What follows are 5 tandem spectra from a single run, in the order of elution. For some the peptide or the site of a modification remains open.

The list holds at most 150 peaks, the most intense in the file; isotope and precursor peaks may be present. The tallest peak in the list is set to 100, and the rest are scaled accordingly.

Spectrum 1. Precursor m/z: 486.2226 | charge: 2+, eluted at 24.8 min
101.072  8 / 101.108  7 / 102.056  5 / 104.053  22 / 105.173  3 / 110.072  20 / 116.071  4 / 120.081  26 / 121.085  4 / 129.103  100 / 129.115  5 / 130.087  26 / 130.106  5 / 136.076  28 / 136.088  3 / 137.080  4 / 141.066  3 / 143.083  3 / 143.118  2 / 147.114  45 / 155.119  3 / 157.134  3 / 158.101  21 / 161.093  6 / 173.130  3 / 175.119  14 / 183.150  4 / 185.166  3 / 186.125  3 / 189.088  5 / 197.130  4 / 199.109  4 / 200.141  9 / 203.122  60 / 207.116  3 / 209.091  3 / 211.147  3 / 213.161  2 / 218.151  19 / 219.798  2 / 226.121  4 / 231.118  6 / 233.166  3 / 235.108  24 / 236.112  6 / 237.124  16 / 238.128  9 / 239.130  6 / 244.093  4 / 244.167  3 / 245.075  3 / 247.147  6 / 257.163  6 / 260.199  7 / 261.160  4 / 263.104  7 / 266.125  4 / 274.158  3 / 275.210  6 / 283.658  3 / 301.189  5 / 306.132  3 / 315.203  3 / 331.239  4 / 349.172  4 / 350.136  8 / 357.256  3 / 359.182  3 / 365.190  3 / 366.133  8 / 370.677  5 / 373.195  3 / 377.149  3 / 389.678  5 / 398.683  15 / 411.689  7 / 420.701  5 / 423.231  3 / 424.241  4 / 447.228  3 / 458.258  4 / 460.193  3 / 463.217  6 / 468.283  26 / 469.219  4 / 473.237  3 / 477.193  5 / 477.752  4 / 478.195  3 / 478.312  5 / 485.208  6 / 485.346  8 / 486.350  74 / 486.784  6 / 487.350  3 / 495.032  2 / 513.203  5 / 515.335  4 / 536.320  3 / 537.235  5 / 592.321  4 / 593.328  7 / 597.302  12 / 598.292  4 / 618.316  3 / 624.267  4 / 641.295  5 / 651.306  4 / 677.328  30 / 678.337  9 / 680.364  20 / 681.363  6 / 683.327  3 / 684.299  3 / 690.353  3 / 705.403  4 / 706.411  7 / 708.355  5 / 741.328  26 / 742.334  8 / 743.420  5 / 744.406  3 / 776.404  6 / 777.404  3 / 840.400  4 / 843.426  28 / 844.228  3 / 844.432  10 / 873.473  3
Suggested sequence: MVGFGDM[Oxidation]AK
Confidence in the match: confident
Backbone bonds with an ion: 7 of 8; Specificity: one end was not made by the enzyme
Peak assignments:
101.108  immonium K
104.053  immonium M
120.081  immonium F
121.085  immonium F isotope
129.103  y1-H2O+
130.087  y1-NH3+
130.106  y1-H2O+ isotope
147.114  y1+
200.141  y2-H2O+
203.122  a2+
218.151  y2+
231.118  b2+
301.189  y3-CH4SO+
365.190  y3+
377.149  int. GFGD
420.701  y8++
473.237  y5-CH4SO+
537.235  y5+
677.328  y7-CH4SO+
678.337  y7-CH4SO+ isotope
684.299  y6+
741.328  y7+
742.334  y7+ isotope
840.400  y8+

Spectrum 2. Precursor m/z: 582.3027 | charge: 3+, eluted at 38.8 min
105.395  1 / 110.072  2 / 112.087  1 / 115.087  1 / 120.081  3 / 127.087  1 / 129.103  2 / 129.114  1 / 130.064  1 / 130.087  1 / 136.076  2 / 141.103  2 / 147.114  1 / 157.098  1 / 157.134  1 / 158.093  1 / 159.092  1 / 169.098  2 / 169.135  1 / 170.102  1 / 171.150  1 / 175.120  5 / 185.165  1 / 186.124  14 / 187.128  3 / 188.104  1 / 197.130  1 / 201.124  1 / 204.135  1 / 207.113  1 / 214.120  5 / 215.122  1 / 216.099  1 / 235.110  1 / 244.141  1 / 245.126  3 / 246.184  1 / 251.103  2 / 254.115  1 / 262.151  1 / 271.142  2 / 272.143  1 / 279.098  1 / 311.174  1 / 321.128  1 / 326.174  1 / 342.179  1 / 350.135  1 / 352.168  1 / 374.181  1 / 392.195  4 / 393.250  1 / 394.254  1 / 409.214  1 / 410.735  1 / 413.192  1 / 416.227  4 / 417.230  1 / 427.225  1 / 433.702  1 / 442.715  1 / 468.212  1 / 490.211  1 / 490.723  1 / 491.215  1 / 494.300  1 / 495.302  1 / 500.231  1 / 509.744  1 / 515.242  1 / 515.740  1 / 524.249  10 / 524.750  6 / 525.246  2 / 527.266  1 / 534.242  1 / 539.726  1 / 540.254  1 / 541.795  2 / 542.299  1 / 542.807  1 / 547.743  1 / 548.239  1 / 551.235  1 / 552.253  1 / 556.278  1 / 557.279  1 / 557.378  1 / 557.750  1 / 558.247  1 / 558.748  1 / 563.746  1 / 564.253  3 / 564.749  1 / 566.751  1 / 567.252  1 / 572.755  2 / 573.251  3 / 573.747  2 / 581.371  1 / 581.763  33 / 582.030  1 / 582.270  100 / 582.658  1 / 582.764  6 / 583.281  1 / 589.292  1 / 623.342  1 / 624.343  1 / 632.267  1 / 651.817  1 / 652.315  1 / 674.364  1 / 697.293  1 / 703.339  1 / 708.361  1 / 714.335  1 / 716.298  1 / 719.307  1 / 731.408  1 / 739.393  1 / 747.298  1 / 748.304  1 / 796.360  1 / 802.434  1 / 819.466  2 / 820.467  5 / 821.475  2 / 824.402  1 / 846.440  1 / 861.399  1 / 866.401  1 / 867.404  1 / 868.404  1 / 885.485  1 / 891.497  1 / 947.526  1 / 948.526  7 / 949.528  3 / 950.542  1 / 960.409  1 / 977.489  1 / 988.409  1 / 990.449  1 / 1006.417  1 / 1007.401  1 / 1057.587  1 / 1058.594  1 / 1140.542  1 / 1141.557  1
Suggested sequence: NTLIPSKEFESHWR as its M+1 isotope
Confidence in the match: tentative
Peak assignments:
110.072  immonium H
112.087  immonium R-NH3
120.081  immonium F
129.114  immonium R
158.093  y1-NH3+
159.092  immonium W
175.120  y1+
188.104  a2+
216.099  b2+
311.174  b3-H2O+
651.817  y10++
652.315  y10++ isotope
708.361  y11++
714.335  y5+
861.399  y6+
990.449  y7+

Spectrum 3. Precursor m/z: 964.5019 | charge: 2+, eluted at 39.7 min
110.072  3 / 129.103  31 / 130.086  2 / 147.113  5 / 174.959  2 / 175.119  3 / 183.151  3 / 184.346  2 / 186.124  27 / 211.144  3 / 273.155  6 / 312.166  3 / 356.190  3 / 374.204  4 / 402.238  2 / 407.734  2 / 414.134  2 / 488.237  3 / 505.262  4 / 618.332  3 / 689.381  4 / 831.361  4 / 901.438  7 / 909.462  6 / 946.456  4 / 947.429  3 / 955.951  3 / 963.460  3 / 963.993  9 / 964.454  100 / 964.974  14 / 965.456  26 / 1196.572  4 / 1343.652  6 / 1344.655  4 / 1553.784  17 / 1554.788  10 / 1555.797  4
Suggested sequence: TSGKPIFSAEGYAIQETK as its M+1 isotope
Confidence in the match: fairly confident
Backbone bonds with an ion: 7 of 17
Peak assignments:
129.103  y1-H2O+
130.086  y1-NH3+
147.113  y1+
273.155  int. SGK
356.190  b4-H2O+
374.204  b4+
488.237  y4-NH3+
505.262  y4+
689.381  y6+
909.462  y8+
963.993  parent++
1196.572  y11+
1343.652  y12+
1344.655  y12+ isotope
1553.784  y14+
1554.788  y14+ isotope
1555.797  y14+ 2nd isotope

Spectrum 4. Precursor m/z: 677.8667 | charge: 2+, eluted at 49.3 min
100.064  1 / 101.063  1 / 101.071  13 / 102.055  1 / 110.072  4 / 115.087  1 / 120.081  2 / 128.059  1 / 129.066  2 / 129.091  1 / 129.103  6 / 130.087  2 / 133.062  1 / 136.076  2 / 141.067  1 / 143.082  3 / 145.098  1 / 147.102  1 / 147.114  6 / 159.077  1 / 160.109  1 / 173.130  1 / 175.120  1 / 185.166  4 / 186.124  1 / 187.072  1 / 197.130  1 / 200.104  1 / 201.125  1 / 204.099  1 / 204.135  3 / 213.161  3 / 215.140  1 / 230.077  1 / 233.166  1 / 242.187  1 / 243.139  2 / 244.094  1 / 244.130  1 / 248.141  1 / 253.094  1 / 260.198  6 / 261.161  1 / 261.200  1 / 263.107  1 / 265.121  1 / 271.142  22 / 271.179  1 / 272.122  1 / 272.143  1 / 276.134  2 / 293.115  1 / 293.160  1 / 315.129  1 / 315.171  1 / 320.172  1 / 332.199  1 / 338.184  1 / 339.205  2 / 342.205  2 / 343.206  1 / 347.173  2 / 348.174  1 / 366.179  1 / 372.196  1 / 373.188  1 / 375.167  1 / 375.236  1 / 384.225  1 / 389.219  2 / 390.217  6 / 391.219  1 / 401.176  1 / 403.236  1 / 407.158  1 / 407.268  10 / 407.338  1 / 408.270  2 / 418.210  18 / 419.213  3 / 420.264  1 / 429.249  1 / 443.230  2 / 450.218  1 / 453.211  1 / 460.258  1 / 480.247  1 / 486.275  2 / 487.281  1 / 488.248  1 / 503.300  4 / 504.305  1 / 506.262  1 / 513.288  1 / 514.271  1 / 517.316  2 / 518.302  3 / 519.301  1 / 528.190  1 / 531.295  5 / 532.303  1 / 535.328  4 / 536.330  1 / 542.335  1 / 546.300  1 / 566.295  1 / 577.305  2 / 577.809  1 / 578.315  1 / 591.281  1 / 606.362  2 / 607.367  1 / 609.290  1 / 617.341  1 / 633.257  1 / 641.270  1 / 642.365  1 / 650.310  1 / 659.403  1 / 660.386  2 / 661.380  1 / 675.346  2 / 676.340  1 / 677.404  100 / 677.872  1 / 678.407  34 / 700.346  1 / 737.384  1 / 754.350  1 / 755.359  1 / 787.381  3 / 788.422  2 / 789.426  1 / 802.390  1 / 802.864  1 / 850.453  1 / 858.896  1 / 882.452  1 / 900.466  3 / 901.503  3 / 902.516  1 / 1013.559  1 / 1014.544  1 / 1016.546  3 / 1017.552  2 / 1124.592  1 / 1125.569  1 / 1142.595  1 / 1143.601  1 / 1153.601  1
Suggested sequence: SLHDLLEQSVGR as its M+1 isotope
Confidence in the match: fairly confident
Backbone bonds with an ion: 7 of 11
Peak assignments:
101.071  immonium Q
102.055  immonium E
110.072  immonium H
173.130  a2+
175.120  y1+
201.125  b2+
320.172  b3-H2O+
338.184  b3+
453.211  b4+
546.300  y5+
566.295  b5+
577.305  y10++
577.809  y10++ isotope
578.315  y10++ 2nd isotope
675.346  y6+
788.422  y7+
789.426  y7+ isotope
1016.546  y9+
1017.552  y9+ isotope
1153.601  y10+

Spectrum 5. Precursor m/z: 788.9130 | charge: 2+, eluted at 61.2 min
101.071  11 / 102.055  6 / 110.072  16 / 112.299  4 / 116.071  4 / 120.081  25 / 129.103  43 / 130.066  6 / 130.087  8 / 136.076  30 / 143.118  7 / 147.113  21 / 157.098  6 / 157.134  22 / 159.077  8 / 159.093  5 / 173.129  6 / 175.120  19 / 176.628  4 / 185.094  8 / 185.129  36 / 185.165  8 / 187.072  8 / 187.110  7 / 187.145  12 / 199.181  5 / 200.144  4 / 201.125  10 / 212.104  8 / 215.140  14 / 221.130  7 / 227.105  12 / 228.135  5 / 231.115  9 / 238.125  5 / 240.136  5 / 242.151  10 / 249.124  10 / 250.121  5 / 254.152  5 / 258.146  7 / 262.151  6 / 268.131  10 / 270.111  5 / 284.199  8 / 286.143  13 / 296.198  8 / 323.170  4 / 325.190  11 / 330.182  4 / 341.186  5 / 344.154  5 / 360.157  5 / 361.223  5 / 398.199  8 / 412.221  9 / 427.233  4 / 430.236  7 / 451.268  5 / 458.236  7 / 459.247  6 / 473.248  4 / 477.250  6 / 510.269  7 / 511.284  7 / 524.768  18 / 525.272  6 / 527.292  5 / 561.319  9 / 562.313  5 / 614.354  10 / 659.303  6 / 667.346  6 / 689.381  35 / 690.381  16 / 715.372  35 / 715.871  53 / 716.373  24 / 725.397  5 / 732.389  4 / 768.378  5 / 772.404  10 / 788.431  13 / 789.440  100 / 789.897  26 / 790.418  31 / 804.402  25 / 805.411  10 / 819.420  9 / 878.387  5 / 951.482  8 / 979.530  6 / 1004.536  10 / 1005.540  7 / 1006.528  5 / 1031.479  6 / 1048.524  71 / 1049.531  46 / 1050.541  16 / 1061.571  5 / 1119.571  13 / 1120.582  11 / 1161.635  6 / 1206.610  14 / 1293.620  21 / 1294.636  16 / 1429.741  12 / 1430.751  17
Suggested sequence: LAVSSAPFN[Deamidated]QWLSR
Confidence in the match: confident
Backbone bonds with an ion: 11 of 13
Peak assignments:
101.071  immonium Q
120.081  immonium F
157.134  a2+
159.093  immonium W
175.120  y1+
185.129  b2+
240.136  int. AVS-H2O
258.146  int. AVS
262.151  y2+
284.199  b3+
360.157  int. PFN[Deamidated]
511.284  b6-H2O+
524.768  y8++
525.272  y8++ isotope
561.319  y4+
689.381  y5+
690.381  y5+ isotope
804.402  y6+
805.411  y6+ isotope
951.482  y7+
1031.479  y8-NH3+
1048.524  y8+
1049.531  y8+ isotope
1050.541  y8+ 2nd isotope
1119.571  y9+
1120.582  y9+ isotope
1206.610  y10+
1293.620  y11+

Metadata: Species sampled: Saccharomyces cerevisiae. Sample details: material: mitochondria; genotype: fmp40 deletion; method: Orbitrap Exploris 480, DDA positive mode. Digestion was done with trypsin. The spectra were recorded with HCD fragmentation.